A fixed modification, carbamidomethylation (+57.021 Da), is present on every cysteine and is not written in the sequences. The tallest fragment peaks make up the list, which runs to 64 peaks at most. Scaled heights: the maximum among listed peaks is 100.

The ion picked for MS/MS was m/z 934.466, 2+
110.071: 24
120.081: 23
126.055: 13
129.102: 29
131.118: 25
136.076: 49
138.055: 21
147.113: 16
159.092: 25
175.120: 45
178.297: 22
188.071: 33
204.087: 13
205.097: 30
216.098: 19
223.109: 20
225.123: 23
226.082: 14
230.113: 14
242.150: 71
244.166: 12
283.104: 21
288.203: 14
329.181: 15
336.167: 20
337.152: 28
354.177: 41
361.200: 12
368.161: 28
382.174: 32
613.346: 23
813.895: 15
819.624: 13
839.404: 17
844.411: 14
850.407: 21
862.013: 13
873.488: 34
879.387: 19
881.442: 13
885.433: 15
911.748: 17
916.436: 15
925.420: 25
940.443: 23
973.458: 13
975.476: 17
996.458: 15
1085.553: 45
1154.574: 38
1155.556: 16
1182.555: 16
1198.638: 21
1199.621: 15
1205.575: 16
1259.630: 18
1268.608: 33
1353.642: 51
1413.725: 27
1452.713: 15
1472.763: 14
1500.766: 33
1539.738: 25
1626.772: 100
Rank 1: IQSSVTTRPDISQSYW
Match confidence: 99%
Measured neutral mass: 1866.917 Da
Cleavage: one end was not made by the enzyme
Matched peaks: immonium Y at 136.08 | immonium W at 159.09 | y1 at 205.10 | b2-NH3 at 225.12 | b2 at 242.15 | b3 at 329.18 | y2 at 368.16 | y14++ at 813.90 | b8 at 873.49 | b10 at 1085.55 | b11 at 1198.64 | y11 at 1353.64 | b13 at 1413.73 | y12 at 1452.71 | a14 at 1472.76 | b14 at 1500.77 | y13 at 1539.74 | y14 at 1626.77

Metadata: Protease for the digest: trypsin. Acquisition: HCD on Orbitrap Fusion Lumos.